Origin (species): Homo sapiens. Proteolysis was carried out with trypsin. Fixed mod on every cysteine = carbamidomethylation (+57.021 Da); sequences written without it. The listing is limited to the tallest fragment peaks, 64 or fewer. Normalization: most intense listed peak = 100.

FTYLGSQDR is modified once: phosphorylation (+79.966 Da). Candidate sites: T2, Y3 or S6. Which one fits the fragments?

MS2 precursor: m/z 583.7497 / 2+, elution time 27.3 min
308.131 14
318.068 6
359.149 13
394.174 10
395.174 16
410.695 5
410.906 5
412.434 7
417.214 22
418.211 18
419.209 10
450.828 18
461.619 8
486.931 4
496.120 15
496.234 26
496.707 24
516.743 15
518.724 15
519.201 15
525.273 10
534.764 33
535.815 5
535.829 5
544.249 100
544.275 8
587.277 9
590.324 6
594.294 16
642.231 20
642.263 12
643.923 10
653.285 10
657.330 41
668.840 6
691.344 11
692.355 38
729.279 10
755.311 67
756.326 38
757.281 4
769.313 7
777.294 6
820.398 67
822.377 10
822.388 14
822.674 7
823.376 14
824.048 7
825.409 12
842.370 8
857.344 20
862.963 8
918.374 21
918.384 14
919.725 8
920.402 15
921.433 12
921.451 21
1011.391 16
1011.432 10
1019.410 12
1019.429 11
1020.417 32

The residue carrying it is S6: FTYLGS(+79.97)QDR. Checked against b4 at 525.273, y5 at 642.231 and y6 at 755.311: S6 fits, no fit for Y3. y5 at 642.231, y6 at 755.311 and y7 at 918.374 will fit S6 but will not fit T2.

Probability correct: 99%
Peak annotations:
418.21 y3 +QDR
642.23 y5 +GS(+79.97)
755.31 y6 +L
918.37 y7 +Y
1019.41 y8 +T
525.27 b4
544.25 y5-98
657.33 y6-98
820.40 y7-98
410.70 y7-98^2+
921.45 y8-98
394.17 b3-18
534.76 precursor-98^2+